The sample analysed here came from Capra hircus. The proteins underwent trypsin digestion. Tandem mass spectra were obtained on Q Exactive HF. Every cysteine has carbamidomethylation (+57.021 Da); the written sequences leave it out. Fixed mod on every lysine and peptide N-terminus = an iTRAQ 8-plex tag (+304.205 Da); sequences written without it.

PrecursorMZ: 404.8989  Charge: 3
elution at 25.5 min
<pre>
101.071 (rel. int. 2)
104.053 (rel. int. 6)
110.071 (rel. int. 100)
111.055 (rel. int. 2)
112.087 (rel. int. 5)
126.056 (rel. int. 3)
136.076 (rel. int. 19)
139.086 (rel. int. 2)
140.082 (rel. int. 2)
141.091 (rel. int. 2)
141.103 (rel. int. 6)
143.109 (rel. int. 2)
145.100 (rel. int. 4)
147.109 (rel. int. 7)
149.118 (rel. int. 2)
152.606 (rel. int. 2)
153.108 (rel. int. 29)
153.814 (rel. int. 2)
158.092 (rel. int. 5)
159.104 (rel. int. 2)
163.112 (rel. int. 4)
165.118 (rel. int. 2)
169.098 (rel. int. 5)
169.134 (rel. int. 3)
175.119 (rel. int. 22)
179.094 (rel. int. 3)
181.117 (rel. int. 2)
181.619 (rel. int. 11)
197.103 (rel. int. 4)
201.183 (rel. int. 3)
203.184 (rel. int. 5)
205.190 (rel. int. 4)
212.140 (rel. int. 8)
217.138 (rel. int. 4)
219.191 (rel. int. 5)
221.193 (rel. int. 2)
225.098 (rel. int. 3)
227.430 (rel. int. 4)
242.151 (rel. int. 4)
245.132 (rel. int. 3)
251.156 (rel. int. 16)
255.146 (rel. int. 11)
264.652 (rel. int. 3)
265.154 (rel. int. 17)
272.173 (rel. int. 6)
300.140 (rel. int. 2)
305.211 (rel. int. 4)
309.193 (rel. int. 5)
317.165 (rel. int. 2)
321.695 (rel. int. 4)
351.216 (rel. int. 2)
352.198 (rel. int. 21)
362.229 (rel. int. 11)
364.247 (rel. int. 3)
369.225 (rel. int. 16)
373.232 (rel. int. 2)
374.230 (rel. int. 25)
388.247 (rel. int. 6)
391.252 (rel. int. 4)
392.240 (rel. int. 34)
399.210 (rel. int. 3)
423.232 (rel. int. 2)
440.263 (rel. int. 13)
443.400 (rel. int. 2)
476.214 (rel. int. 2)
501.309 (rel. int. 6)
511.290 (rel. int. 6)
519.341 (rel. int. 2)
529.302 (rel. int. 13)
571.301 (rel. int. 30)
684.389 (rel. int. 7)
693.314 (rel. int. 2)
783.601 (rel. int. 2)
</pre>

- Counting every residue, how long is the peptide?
  8 residues long.

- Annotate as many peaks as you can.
  - 110.071: imm. H
- 392.240: b1
- 571.301: y5
- 175.119: y1
- 352.198: y3-NH3
- 265.154: b2++
- 369.225: y3
- 529.302: b2
- 440.263: y4
- 255.146: y2-NH3
- 684.389: y6
- 501.309: a2
- 511.290: b2-H2O
- 104.053: imm. M
- 272.173: y2
- 141.103: internal-AP-CO
- 169.098: internal-AP
- 158.092: y1-NH3
- 112.087: imm. R-NH3
- 321.695: b3++
- 305.211: intact tag
- 217.138: internal-LM-CO
- 364.247: a1
- 245.132: internal-LM
- 351.216: y3-H2O
- 423.232: y4-NH3

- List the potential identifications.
  SHLMAPPR
Certainty: firm

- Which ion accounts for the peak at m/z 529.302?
  m/z 529.302 is due to b2, that is, the first 2 residues (SH), charge 1+.

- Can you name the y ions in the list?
  y1, y2, y3, y4, y5 and y6.